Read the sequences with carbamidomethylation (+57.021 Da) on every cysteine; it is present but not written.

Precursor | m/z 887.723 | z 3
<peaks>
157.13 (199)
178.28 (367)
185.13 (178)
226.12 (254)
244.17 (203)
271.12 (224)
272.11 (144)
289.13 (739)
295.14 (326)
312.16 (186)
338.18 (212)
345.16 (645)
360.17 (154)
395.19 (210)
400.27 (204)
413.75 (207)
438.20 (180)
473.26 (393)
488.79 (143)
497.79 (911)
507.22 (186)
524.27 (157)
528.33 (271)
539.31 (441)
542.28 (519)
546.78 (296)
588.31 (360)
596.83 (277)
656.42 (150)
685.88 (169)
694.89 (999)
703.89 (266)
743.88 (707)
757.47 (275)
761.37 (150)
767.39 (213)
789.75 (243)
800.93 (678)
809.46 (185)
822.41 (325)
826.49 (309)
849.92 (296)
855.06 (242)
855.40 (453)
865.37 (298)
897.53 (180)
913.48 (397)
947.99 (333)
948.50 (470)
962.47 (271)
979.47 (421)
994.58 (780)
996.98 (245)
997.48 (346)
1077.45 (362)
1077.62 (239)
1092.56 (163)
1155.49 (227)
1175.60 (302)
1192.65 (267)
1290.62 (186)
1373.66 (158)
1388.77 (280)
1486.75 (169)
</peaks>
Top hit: IACKS(ph)PQPDPVDT(ph)PAS(ph)TKQRPK
Match probability: 90%
Competing matches: IACKS(ph)PQPDPVDT(ph)PAST(ph)KQRPK, probability 5%
Precursor neutral mass: 2660.147 Da
Order not fixed by the main ion series: I1-A2, S5-Q7, P8-D9, P10-T13, P14-S16, P21-K22
Marked peaks (first sequence):
157.13,a2+
185.13,b2+
226.12,int. PQ
244.17,y2+
289.13,int. CK
312.16,int. DPV
345.16,b3+
360.17,int. ACK
400.27,y3+
413.75,y7-H3PO4++
438.20,int. PQPD
473.26,b4+
497.79,y9-H3PO4++
528.33,y4+
542.28,b5-H3PO4+
546.78,y9++
588.31,b11-H3PO4++
656.42,y5+
743.88,y13-H3PO4++
757.47,y6+
767.39,b7-H3PO4+
826.49,y7-H3PO4+
849.92,y15-H3PO4++
855.06,precursor-H3PO4+++
855.40,precursor-H3PO4+++ isotope
865.37,b7+
897.53,y8-H3PO4+
962.47,y17-H3PO4++
979.47,b9-H3PO4+
994.58,y9-H3PO4+
1077.45,b9+
1092.56,y9+
1175.60,b11-H3PO4+
1290.62,b12-H3PO4+
1486.75,y13-H3PO4+

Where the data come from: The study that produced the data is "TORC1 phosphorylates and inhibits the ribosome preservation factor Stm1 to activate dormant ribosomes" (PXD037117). Species in the dataset: Saccharomyces cerevisiae and Homo sapiens. The sample: extract: phosphopeptides (Fe(III)-IMAC enrichment). The measurements were made on Orbitrap Fusion Lumos.